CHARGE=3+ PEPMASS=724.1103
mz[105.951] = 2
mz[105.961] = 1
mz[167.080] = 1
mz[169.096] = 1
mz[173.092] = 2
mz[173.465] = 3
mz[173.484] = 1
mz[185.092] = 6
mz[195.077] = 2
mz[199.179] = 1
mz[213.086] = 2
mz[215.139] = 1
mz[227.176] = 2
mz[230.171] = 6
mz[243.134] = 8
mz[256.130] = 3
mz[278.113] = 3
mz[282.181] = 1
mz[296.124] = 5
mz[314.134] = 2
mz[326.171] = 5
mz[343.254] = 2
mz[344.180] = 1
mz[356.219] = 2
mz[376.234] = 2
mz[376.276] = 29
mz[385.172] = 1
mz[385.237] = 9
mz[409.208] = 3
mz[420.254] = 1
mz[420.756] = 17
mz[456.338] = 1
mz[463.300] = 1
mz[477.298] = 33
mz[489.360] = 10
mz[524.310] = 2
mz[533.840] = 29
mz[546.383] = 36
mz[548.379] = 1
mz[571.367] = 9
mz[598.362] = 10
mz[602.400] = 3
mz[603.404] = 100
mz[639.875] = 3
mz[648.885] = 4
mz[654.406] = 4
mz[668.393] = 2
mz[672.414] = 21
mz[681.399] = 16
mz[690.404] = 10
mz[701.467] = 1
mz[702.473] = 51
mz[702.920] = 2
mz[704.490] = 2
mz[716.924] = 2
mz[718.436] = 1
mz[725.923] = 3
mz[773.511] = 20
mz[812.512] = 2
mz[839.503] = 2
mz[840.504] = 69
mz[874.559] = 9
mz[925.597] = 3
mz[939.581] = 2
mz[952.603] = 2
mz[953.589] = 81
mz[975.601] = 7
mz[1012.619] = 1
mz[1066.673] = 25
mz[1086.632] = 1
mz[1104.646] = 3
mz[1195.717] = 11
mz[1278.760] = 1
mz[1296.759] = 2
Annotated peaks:
376.276,y1 +K[TMT6plex]
489.360,y2 +I
546.383,y3 +G
603.404,y4 +G
702.473,y5 +V
773.511,y6 +A
874.559,y7 +T
975.601,y8 +T
1104.646,y9 +E
343.254,b1 +[TMT6plex]-I
456.338,b2 +L
571.367,b3 +D
672.414,b4 +T
840.504,b6 +PA
953.589,b7 +L
1066.673,b8 +L
1195.717,b9 +E
1296.759,b10 +T
1086.632,y9-H2O
654.406,b4-H2O
1278.760,b10-H2O
812.512,a6
925.597,a7
718.436,precursor-NH3+++
169.096,int. PA
173.092,int. TA
199.179,int. LL-CO
215.139,int. LE-CO
227.176,int. LL
243.134,int. LE
282.181,int. PAL
296.124,int. DTP-H2O
314.134,int. DTP
326.171,int. LET-H2O
344.180,int. LET
356.219,int. LLE
385.172,int. DTPA
524.310,int. PALLE
230.171,whole tag
Best hit: [TMT6plex]-ILDTPALLETTAVGGIK[TMT6plex]
Confidence: 0.99
Other candidates: -
Modified residues: a TMT 6/10/11-plex tag on the N-terminus and a TMT 6/10/11-plex tag on K17; Molecular formula: C93[13C]8H174N20[15N]2O29; Error: +3.0 ppm; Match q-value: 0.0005; Source protein: Uncharacterized protein (CHLRE_11g482900v5, A8J7A7); Location: 171-187; Organism: Chlamydomonas reinhardtii; Observed mass: 2169.309 Da; Stretches of unproven order: P5-A6

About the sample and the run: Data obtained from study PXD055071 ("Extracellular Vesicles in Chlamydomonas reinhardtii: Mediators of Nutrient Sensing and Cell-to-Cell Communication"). organism=Chlamydomonas reinhardtii. Sample conditions: material: extracellular vesicles from culture medium. Digestion protease: trypsin. Instrument: Orbitrap Fusion (fragmentation by HCD).